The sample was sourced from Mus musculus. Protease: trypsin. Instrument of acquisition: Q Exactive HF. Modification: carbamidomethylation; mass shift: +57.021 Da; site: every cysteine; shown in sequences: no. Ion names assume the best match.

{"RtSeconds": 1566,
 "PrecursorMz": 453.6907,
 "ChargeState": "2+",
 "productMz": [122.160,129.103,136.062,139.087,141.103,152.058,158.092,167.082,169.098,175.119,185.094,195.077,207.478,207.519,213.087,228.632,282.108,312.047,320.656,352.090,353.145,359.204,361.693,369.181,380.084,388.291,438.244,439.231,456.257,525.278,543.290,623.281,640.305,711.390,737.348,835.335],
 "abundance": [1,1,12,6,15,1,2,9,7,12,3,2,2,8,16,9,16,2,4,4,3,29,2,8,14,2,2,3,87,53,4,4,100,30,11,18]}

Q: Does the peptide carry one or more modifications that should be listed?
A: Yes, phosphorylation on S4.

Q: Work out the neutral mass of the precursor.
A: 905.367 Da, obtained as 2 × (m/z − 1.00728).

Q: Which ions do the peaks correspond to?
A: 640.305 = y6-H3PO4, 456.257 = y4, 525.278 = y5-H3PO4, 359.204 = y3, 835.335 = y7, 213.087 = int PD, 141.103 = a2, 380.084 = int PDS(ph), 175.119 = y1, 167.082 = int PS-H2O, 228.632 = y4 2+, 369.181 = y7-H3PO4 2+, 169.098 = b2, 320.656 = y6-H3PO4 2+, 185.094 = int PS, 439.231 = y4-NH3, 353.145 = b4-H3PO4, 438.244 = y4-H2O, 158.092 = y1-NH3

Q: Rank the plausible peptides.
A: APDS(ph)PPSR
Probability: 99%
Alternative assignments: none in contention

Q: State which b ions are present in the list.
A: b2.

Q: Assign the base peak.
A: Ion y6-H3PO4 is the peak at m/z 640.305: the last 6 residues (DSPPSR), charge 1+ after loss of phosphoric acid.

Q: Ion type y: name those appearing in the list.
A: y1, y3, y4 and y7.